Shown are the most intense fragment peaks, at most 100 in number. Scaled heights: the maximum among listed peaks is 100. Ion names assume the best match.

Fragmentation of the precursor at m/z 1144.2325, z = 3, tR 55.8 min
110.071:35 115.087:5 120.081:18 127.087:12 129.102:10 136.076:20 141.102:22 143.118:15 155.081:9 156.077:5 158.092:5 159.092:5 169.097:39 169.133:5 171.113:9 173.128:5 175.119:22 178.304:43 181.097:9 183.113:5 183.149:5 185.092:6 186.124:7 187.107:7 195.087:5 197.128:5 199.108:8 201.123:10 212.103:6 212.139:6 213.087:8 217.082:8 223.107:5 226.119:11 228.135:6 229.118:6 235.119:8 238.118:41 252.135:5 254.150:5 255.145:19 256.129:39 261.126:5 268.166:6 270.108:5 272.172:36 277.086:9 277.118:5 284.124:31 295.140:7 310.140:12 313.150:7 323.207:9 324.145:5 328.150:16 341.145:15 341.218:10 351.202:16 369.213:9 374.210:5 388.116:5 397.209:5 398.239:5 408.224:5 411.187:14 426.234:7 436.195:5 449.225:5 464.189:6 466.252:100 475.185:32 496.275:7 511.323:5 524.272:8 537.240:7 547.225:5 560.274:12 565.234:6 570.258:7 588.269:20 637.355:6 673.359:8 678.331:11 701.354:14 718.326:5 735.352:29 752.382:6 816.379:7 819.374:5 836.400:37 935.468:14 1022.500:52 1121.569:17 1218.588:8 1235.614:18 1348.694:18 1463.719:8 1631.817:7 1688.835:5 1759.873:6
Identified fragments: {"110.07": "imm. H", "143.12": "a2", "158.09": "y1-NH3", "171.11": "b2", "175.12": "y1", "226.12": "int AGP", "238.12": "int PAS-H2O", "255.15": "y2-NH3", "256.13": "int PAS", "268.17": "b3", "270.11": "int GPD", "272.17": "y2", "284.12": "int PAD", "310.14": "int PTE-H2O", "328.15": "int PTE", "341.15": "int DAGP", "369.21": "int IPAS", "374.21": "int M[+15.9949]LI", "397.21": "int PADL", "398.24": "a5", "408.22": "b5-H2O", "426.23": "b5", "449.23": "y4-NH3", "466.25": "y4", "475.19": "int PTEM[+15.9949]", "588.27": "int PTEM[+15.9949]L", "678.33": "y6", "701.35": "int PTEM[+15.9949]LI", "718.33": "y7-NH3", "735.35": "y7", "819.37": "y8-NH3", "836.40": "y8", "935.47": "y9", "1022.50": "y10", "1121.57": "y11", "1218.59": "y12-NH3", "1235.61": "y12", "1348.69": "y13", "1463.72": "y14", "1631.82": "y16", "1688.84": "y17", "1759.87": "y18"}
Top candidate: GIPASLPTEM[+15.9949]LIDTTDAGPADLNVSVTGPDGHPR
Probability: 99%
Other contenders: none found
Modified residues: oxidation on M10
Formula: C146H236N40O53S
Theoretical neutral mass: 3429.6722 Da
Share of listed intensity explained: 60%
Bonds covered: 18 of 33
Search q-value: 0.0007
Residues the ladder does not order: G1-I2, A4-S5, L6-D16, P19-A20, P29-D30, G31-H32

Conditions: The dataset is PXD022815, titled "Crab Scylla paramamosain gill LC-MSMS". The sample was obtained from Scylla paramamosain. Protease for the digest: trypsin. Fragmentation: HCD; instrument: Orbitrap Fusion Lumos.